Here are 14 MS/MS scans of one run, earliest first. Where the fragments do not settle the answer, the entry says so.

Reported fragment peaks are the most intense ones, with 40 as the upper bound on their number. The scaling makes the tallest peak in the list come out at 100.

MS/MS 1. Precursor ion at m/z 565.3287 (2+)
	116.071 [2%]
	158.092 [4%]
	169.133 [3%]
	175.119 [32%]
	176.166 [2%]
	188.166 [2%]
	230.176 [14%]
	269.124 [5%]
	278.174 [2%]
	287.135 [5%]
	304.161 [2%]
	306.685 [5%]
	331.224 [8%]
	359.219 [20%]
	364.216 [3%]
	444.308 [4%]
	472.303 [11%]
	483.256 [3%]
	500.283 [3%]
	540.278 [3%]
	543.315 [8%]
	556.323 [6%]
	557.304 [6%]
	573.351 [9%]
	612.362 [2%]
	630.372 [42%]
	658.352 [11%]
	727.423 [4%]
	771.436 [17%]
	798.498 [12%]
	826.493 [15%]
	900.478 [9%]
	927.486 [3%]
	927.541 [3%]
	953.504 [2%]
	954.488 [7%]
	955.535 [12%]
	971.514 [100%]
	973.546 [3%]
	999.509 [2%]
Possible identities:
  [TMT6plex]-EITGPVER - high
Calculated mass: 1128.6342 Da; Bonds covered: 7 of 7; Species: Escherichia coli; Precursor neutral mass: 1128.643 Da; Residues whose order the peaks leave open: none
Peak assignments:
175.119 → y1
304.161 → y2
500.283 → y4
557.304 → y5
658.352 → y6
771.436 → y7
359.219 → b1
472.303 → b2
573.351 → b3
630.372 → b4
727.423 → b5
826.493 → b6
955.535 → b7
158.092 → y1-NH3
287.135 → y2-NH3
483.256 → y4-NH3
540.278 → y5-NH3
612.362 → b4-H2O
331.224 → a1
444.308 → a2
798.498 → a6
927.541 → a7
556.323 → precursor-H2O++

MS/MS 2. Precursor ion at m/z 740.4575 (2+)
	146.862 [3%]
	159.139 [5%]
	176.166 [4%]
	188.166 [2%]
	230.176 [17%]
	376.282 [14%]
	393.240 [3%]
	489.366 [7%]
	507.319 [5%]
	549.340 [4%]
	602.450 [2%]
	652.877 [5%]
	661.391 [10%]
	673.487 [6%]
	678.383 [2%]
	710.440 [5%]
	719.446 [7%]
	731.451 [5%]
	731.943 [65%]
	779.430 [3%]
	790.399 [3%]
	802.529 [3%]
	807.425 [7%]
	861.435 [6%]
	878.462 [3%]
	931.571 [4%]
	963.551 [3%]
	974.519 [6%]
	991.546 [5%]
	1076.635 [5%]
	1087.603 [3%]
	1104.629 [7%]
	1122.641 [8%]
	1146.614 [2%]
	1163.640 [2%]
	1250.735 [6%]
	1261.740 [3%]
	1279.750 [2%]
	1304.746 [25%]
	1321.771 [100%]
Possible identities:
  [TMT6plex]-YREEAIIK[TMT6plex] - high
Calculated mass: 1478.8863 Da; Bonds covered: 7 of 7; Species: Escherichia coli; Precursor neutral mass: 1478.900 Da; Residues whose order the peaks leave open: none
Peak assignments:
376.282 → y1
489.366 → y2
602.450 → y3
673.487 → y4
802.529 → y5
931.571 → y6
393.240 → b1
549.340 → b2
678.383 → b3
807.425 → b4
878.462 → b5
991.546 → b6
1104.629 → b7
790.399 → b4-NH3
861.435 → b5-NH3
974.519 → b6-NH3
1087.603 → b7-NH3
779.430 → a4
963.551 → a6
1076.635 → a7
731.451 → precursor-H2O++
731.943 → precursor-NH3++

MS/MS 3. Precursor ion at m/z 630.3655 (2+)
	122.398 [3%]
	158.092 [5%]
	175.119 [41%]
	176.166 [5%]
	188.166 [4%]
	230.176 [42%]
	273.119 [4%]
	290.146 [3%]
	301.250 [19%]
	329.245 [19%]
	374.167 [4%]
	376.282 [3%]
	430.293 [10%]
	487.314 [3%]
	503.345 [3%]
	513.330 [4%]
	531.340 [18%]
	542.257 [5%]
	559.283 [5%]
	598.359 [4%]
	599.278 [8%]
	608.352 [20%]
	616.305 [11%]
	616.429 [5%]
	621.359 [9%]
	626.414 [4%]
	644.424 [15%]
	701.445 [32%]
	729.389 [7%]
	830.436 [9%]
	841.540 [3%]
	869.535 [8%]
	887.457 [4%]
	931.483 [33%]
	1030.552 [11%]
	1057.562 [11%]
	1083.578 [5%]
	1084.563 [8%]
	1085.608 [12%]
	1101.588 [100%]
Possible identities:
  [TMT6plex]-VTTLGPATDR - high
Calculated mass: 1258.7084 Da; Bonds covered: 8 of 9; Species: Escherichia coli; Precursor neutral mass: 1258.716 Da; Residues whose order the peaks leave open: P6-A7
Peak assignments:
175.119 → y1
290.146 → y2
559.283 → y5
616.305 → y6
729.389 → y7
830.436 → y8
931.483 → y9
329.245 → b1
430.293 → b2
531.340 → b3
644.424 → b4
701.445 → b5
869.535 → b7
1085.608 → b9
158.092 → y1-NH3
273.119 → y2-NH3
374.167 → y3-NH3
542.257 → y5-NH3
599.278 → y6-NH3
513.330 → b3-H2O
626.414 → b4-H2O
503.345 → a3
841.540 → a7
621.359 → precursor-H2O++

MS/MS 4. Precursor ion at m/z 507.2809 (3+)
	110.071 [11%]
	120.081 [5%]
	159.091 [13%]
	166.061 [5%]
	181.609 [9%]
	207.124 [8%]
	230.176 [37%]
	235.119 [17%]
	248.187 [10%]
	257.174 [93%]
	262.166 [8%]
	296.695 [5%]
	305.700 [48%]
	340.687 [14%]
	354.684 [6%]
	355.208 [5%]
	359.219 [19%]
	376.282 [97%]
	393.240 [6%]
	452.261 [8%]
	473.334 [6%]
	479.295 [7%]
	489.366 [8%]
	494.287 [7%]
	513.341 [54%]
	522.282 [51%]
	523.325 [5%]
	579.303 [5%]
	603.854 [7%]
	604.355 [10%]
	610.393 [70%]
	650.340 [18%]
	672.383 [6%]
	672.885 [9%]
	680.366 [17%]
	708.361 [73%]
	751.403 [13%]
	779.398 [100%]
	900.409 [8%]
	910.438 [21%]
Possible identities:
  [TMT6plex]-EYWAMPHK[TMT6plex] - high
Calculated mass: 1518.8059 Da; Bonds covered: 7 of 7; Species: Escherichia coli; Precursor neutral mass: 1518.821 Da; Residues whose order the peaks leave open: none
Peak assignments:
376.282 → y1
513.341 → y2
257.174 → y2++
610.393 → y3
305.700 → y3++
359.219 → b1
522.282 → b2
708.361 → b3
779.398 → b4
910.438 → b5
494.287 → a2
680.366 → a3
751.403 → a4
110.071 → imm. H
159.091 → imm. W

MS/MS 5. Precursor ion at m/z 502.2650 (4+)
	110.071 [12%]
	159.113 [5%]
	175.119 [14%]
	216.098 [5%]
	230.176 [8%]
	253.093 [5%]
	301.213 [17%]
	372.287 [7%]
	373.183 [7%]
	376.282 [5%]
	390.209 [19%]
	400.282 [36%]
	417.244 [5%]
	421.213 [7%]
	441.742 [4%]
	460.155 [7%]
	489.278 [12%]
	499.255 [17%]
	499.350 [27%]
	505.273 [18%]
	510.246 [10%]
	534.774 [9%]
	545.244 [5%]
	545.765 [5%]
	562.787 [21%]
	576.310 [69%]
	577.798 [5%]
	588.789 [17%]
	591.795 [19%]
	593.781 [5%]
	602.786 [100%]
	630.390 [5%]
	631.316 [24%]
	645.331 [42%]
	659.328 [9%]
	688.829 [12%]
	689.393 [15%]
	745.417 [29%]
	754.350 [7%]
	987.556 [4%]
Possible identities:
  [TMT6plex]-AVVMDHDANIISVSQR and a sodium ion in place of a proton (+21.982 Da), position not fixed by the fragments - fairly high
Species: Escherichia coli; Precursor neutral mass: 2005.031 Da
Peak assignments:
175.119 → y1
390.209 → y3
489.278 → y4
576.310 → y5
689.393 → y6
987.556 → y9
562.787 → y10++
631.316 → y11++
421.213 → y11+++
688.829 → y12++
754.350 → y13++
630.390 → b4
745.417 → b5
441.742 → b6++
510.246 → b7++
545.765 → b8++
602.786 → b9++
659.328 → b10++
373.183 → y3-NH3
593.781 → b9-H2O++
216.098 → int(SQ)
253.093 → int(DH)
460.155 → int(HD[Cation:Na]AN)
110.071 → imm. H

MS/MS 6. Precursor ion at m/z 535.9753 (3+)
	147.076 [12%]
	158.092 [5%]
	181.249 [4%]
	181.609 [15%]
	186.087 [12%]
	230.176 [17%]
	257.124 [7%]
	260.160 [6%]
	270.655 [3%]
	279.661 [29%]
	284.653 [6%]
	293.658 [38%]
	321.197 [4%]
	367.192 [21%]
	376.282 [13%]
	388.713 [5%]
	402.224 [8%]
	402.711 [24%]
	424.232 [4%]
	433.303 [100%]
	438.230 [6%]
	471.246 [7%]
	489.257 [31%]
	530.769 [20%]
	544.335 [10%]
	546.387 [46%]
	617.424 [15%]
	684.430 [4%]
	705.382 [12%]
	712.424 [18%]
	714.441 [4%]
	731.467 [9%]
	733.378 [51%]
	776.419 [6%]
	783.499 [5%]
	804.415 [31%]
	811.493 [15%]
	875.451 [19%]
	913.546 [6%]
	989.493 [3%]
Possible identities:
  [TMT6plex]-GDSPFAANALGK[TMT6plex] - high
Calculated mass: 1604.8928 Da; Bonds covered: 9 of 11; Species: Escherichia coli; Precursor neutral mass: 1604.904 Da; Residues whose order the peaks leave open: G1-D2, P4-F5
Peak assignments:
376.282 → y1
433.303 → y2
546.387 → y3
617.424 → y4
731.467 → y5
402.224 → b2
489.257 → b3
733.378 → b5
804.415 → b6
875.451 → b7
989.493 → b8
714.441 → y5-NH3
471.246 → b3-H2O
705.382 → a5
776.419 → a6
158.092 → int(AN-CO)
186.087 → int(AN)

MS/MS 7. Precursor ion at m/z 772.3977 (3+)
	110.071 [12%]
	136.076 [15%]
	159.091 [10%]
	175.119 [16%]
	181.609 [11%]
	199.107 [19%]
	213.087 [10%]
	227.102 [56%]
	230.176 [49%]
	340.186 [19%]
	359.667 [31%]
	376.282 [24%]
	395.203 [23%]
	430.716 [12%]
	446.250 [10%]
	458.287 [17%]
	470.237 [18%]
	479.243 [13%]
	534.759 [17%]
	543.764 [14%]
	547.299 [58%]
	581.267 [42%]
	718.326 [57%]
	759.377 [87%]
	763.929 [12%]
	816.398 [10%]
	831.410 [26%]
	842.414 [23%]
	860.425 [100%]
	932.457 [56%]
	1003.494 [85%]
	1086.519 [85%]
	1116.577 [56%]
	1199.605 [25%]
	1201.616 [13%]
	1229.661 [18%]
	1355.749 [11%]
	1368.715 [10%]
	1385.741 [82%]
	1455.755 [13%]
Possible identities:
  [TMT6plex]-ESTPDTPEIIATIHGEGYR - high
Calculated mass: 2314.1644 Da; Bonds covered: 12 of 18; Species: Escherichia coli; Precursor neutral mass: 2314.171 Da; Residues whose order the peaks leave open: E1-T3, P4-D5, P7-E8, G15-E16, G17-Y18
Peak assignments:
175.119 → y1
395.203 → y3
581.267 → y5
718.326 → y6
359.667 → y6++
831.410 → y7
932.457 → y8
1003.494 → y9
1116.577 → y10
1229.661 → y11
1455.755 → y13
547.299 → b3
759.377 → b5
860.425 → b6
1086.519 → b8
1199.605 → b9
842.414 → b6-H2O
199.107 → int(TP)
213.087 → int(PD)
227.102 → int(PE)
340.186 → int(PEI)
110.071 → imm. H
136.076 → imm. Y

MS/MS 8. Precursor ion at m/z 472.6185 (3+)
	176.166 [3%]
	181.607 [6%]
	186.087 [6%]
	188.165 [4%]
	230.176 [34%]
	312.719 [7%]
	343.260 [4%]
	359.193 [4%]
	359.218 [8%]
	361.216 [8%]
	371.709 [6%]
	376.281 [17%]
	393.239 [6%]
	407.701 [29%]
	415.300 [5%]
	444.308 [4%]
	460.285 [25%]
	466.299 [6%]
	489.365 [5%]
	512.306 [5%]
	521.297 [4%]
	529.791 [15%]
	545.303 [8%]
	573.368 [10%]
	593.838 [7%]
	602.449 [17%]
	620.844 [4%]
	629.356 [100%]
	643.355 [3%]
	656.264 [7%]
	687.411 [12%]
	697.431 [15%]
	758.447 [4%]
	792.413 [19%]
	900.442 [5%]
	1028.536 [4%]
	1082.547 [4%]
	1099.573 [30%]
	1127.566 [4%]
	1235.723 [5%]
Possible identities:
  [TMT6plex]-YAGVGDIIK[TMT6plex] with a sodium ion in place of a proton (+21.982 Da) (unlocalised) - low
Precursor neutral mass: 1414.834 Da
Peak assignments:
376.281 → y1
489.365 → y2
602.449 → y3
512.306 → y8++
393.239 → b1
521.297 → b3

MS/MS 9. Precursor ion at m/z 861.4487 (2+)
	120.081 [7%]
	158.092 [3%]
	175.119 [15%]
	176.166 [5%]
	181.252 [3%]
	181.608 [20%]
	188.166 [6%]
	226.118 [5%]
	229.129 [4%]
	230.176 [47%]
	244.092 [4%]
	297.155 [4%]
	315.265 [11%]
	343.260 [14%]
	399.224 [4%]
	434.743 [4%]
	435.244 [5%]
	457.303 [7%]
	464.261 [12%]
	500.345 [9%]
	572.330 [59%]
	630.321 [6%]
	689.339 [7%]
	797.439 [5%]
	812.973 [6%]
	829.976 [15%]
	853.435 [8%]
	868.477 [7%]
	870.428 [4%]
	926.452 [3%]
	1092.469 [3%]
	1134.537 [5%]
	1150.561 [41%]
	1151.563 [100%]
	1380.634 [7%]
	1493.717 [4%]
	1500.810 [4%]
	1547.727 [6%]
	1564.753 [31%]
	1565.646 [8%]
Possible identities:
  [TMT6plex]-LNDPQAFNEAFAR - high
Calculated mass: 1720.8736 Da; Bonds covered: 7 of 12; Species: Escherichia coli; Precursor neutral mass: 1720.883 Da; Residues whose order the peaks leave open: P4-Q5, F7-E9, A10-A12
Peak assignments:
175.119 → y1
464.261 → y4
1150.561 → y10
343.260 → b1
457.303 → b2
572.330 → b3
797.439 → b5
868.477 → b6
158.092 → y1-NH3
229.129 → y2-NH3
689.339 → y6-H2O
315.265 → a1
297.155 → int(PQA)
120.081 → imm. F

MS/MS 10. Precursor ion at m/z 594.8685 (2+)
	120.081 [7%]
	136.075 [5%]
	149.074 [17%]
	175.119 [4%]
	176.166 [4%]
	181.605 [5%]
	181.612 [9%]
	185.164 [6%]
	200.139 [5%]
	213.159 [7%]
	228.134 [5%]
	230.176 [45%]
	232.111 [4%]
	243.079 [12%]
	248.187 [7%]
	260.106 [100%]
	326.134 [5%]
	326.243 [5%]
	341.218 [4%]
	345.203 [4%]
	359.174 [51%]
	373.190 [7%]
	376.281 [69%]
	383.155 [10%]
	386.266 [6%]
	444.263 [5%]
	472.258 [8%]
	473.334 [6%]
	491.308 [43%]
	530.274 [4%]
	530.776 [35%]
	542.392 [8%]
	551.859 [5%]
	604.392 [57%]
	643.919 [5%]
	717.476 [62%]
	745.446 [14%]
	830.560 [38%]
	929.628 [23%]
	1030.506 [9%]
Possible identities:
  MQVILLDK[TMT6plex] - high
Calculated mass: 1187.7151 Da; Bonds covered: 6 of 7; Species: Escherichia coli; Precursor neutral mass: 1187.722 Da; Residues whose order the peaks leave open: M1-Q2
Peak assignments:
376.281 → y1
491.308 → y2
604.392 → y3
717.476 → y4
830.560 → y5
929.628 → y6
260.106 → b2
359.174 → b3
472.258 → b4
243.079 → b2-NH3
232.111 → a2
444.263 → a4
185.164 → int(VI-CO)
200.139 → int(QV-CO)
213.159 → int(VI)
228.134 → int(QV)
326.243 → int(VIL)
341.218 → int(QVI)

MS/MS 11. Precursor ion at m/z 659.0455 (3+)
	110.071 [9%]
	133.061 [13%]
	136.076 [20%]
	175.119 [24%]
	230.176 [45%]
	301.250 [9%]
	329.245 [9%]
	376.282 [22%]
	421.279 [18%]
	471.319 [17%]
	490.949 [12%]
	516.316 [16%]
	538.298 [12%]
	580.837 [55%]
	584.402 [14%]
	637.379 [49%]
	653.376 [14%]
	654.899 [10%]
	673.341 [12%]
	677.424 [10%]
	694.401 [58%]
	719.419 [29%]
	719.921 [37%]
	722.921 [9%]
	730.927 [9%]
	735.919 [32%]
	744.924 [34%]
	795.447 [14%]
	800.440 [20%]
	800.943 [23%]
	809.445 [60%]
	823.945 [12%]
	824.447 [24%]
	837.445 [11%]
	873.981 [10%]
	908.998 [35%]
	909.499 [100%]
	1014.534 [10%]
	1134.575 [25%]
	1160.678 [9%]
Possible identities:
  [TMT6plex]-VAAITRPAEAVEYISR - high
Calculated mass: 1974.1101 Da; Bonds covered: 9 of 15; Species: Escherichia coli; Precursor neutral mass: 1974.115 Da; Residues whose order the peaks leave open: T5-R6, P7-E9, A10-V11, I14-S15
Peak assignments:
175.119 → y1
538.298 → y4
837.445 → y7
1134.575 → y10
823.945 → y15++
329.245 → b1
471.319 → b3
584.402 → b4
421.279 → b6++
654.899 → b11++
719.419 → b12++
800.943 → b13++
301.250 → a1
653.376 → precursor-NH3+++
136.076 → imm. Y
719.921 → b12++ isotope

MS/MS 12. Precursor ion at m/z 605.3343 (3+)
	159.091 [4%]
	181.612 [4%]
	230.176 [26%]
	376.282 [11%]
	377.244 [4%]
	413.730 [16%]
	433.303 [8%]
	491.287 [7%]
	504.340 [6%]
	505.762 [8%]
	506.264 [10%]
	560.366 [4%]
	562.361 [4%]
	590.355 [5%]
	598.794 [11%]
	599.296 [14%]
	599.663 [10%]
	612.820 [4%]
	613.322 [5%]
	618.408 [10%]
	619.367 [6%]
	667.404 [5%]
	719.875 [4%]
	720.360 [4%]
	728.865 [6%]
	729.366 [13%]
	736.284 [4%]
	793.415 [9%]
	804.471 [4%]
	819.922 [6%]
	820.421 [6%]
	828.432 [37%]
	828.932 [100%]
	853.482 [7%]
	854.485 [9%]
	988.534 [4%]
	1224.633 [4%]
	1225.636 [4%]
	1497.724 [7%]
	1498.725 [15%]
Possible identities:
  [TMT6plex]-FNVPVSDADIEK[TMT6plex] + a sodium ion in place of a proton (+21.982 Da) (site open) - low
Precursor neutral mass: 1812.981 Da
Peak assignments:
376.282 → y1
618.408 → y3
804.471 → y5
1224.633 → y9
612.820 → y9++
377.244 → b1
491.287 → b2
590.355 → b3
505.762 → y7-H2O++
562.361 → a3
599.663 → precursor-NH3+++
613.322 → y9++ isotope
1225.636 → y9 isotope

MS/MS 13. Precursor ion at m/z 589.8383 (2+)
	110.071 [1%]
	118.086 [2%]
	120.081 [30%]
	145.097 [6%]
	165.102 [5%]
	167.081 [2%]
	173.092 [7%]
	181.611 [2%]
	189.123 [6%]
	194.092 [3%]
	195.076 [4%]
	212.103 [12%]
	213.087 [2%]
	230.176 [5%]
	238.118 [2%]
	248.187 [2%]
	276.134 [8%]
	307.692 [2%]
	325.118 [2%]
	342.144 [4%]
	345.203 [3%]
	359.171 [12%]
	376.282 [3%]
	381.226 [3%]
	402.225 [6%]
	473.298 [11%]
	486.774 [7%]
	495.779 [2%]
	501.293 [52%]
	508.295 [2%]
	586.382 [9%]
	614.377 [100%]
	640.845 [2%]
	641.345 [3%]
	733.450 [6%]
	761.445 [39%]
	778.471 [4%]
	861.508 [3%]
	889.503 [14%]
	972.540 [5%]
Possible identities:
  [TMT6plex]-DGVIFQTAV - high
Calculated mass: 1177.6546 Da; Bonds covered: 8 of 8; Species: Escherichia coli; Precursor neutral mass: 1177.662 Da; Residues whose order the peaks leave open: none
Peak assignments:
118.086 → y1
189.123 → y2
345.203 → b1
402.225 → b2
501.293 → b3
614.377 → b4
761.445 → b5
889.503 → b6
972.540 → b7-H2O
473.298 → a3
586.382 → a4
733.450 → a5
861.508 → a6
145.097 → int(TA-CO)
173.092 → int(TA)
276.134 → int(FQ)
120.081 → imm. F

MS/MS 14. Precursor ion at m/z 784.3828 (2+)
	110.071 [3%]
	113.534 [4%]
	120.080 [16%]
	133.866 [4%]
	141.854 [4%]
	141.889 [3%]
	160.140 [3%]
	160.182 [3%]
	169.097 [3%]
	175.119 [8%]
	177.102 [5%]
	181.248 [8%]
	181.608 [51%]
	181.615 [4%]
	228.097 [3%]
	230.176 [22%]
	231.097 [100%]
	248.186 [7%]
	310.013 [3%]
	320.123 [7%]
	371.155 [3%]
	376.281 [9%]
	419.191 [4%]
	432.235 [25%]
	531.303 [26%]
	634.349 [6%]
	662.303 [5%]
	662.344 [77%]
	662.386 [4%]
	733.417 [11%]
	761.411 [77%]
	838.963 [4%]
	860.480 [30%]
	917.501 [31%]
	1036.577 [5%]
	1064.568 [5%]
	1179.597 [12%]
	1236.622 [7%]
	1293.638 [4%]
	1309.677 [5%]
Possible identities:
  [TMT6plex]-SDVMVVGFDGTPD - high
Calculated mass: 1566.7439 Da; Bonds covered: 10 of 12; Species: Escherichia coli; Precursor neutral mass: 1566.751 Da; Residues whose order the peaks leave open: S1-D2, P12-D13
Peak assignments:
231.097 → y2
432.235 → b2
531.303 → b3
662.344 → b4
761.411 → b5
860.480 → b6
917.501 → b7
1064.568 → b8
1179.597 → b9
1236.622 → b10
371.155 → y4-H2O
634.349 → a4
733.417 → a5
1036.577 → a8
320.123 → int(GFD)
120.080 → imm. F

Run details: Source organism: Escherichia coli. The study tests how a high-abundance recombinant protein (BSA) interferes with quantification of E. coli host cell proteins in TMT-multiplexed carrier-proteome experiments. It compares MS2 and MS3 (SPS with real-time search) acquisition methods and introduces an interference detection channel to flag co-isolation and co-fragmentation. Sample details: strain: DH5-alpha; material: cell lysate digest; medium: LB broth. Cleaved with trypsin. The fragmentation method was HCD, and the measurements were made on Orbitrap Fusion.